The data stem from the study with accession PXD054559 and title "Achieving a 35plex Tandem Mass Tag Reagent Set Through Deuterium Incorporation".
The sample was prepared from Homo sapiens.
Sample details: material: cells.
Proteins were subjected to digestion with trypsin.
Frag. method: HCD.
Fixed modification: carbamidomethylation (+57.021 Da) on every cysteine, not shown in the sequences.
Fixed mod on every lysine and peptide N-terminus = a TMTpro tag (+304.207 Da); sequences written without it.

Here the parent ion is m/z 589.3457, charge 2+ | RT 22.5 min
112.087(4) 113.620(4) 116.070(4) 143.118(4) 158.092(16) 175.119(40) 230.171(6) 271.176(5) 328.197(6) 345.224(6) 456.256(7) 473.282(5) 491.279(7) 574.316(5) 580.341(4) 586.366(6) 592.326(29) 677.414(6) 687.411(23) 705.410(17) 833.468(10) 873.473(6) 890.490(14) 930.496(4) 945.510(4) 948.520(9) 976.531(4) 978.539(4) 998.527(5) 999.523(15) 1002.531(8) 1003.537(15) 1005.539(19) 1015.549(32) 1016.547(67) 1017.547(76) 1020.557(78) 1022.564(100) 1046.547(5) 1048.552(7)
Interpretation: GETIQGLR [99%]
Mods: only the fixed ones
Formula: C44[13C]7H89N13[15N]2O16
Theoretical neutral mass: 1176.6787 Da
Matched intensity: 31%
Bonds covered: 6 of 7
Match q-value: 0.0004
Source protein: Translation initiation factor eIF2B subunit alpha (EIF2B1, Q14232)
Protein positions: 39-46
Taxon: Homo sapiens
Ions assigned: 175.12 is y1 | 592.33 is b3 | 687.41 is y6 | 705.41 is b4 | 158.09 is y1-NH3 | 890.49 is b6 | 833.47 is b5 | 456.26 is y4-NH3 | 491.28 is b2 | 677.41 is a4 | 345.22 is y3 | 586.37 is y5 | 328.20 is y3-NH3 | 271.18 is y2-NH3 | 473.28 is y4 | 574.32 is b3-H2O | 112.09 is imm R-NH3 | 580.34 is p-H2O++